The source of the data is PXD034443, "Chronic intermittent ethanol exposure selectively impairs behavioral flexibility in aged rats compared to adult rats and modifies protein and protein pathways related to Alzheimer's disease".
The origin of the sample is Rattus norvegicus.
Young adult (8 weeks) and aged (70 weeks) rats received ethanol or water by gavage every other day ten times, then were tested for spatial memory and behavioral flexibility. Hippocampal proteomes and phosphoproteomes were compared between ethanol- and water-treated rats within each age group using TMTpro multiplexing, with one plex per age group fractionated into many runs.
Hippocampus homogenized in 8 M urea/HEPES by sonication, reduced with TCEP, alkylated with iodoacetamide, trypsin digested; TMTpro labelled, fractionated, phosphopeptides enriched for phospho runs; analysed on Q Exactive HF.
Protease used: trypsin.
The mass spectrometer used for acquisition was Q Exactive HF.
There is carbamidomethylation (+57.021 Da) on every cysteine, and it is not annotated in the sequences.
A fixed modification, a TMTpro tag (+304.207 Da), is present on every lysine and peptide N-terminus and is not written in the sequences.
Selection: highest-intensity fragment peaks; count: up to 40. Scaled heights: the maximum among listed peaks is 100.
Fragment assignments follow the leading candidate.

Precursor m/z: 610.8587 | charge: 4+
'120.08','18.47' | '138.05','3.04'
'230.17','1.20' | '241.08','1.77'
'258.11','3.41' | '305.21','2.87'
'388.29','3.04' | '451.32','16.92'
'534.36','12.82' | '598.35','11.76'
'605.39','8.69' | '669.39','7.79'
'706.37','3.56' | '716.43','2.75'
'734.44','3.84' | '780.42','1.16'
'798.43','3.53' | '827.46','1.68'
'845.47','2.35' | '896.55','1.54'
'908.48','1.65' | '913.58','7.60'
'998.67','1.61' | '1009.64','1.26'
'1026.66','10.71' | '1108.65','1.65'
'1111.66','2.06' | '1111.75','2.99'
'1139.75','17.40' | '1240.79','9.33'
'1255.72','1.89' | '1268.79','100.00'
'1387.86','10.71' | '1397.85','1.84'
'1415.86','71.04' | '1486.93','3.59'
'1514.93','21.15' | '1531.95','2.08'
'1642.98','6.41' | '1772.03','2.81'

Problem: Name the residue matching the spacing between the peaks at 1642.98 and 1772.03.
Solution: The observed gap, 129.05, agrees with the residue mass of glutamate (E), 129.04.

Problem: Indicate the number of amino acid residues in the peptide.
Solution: It has 15 residues.

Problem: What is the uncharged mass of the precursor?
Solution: 2439.406 Da, i.e. (m/z − 1.00728) × 4.

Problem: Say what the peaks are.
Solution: 120.08 (imm F) | 258.11 (int QE) | 305.21 (cleaved tag) | 451.32 (y1) | 534.36 (y2-64) | 598.35 (y2) | 605.39 (y3-64) | 669.39 (y3) | 734.44 (y4-64) | 780.42 (y4-18) | 798.43 (y4) | 896.55 (b5-17) | 908.48 (y5-18) | 913.58 (b5) | 998.67 (a6) | 1009.64 (b6-17) | 1026.66 (b6) | 1111.75 (a7) | 1139.75 (b7) | 1240.79 (a8) | 1268.79 (b8) | 1387.86 (a9) | 1397.85 (b9-18) | 1415.86 (b9) | 1486.93 (a10) | 1514.93 (b10) | 1642.98 (b11) | 1772.03 (b12)

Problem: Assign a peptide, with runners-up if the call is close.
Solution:
  RLPLEILEFVQEAM(+15.99)K 99%